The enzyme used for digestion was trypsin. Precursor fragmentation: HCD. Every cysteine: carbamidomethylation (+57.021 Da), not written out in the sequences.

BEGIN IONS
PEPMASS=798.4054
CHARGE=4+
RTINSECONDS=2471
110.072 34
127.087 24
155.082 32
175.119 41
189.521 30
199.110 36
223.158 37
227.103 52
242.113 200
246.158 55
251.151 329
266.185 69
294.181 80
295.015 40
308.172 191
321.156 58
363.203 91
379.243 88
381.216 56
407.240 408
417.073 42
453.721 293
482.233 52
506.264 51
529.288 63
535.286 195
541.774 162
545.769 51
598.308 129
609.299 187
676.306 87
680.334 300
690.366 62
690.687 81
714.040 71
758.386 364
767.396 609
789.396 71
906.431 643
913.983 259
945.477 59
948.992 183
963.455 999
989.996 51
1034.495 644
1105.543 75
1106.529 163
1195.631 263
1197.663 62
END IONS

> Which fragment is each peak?
175.119 → y1
246.158 → y2
609.299 → y5
680.334 → y6
906.431 → y8
453.721 → y8++
963.455 → y9
482.233 → y9++
1034.495 → y10
1105.543 → y11
251.151 → b2
308.172 → b3
407.240 → b4
945.477 → b10
541.774 → b11++
1195.631 → b12
598.308 → b12++
767.396 → b16++
913.983 → b19++
989.996 → y21-NH3++
758.386 → b16-H2O++
223.158 → a2
379.243 → a4
127.087 → int. GP-CO
155.082 → int. GP
199.110 → int. PE-CO
227.103 → int. PE
242.113 → int. PGS
294.181 → int. PPV
381.216 → int. SPPV
535.286 → int. PGSPPV
110.072 → imm H

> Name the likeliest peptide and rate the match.
LHGVPSEGPAHIPPGSPPVSATAAGPEASFEAR
Confidence: 0.99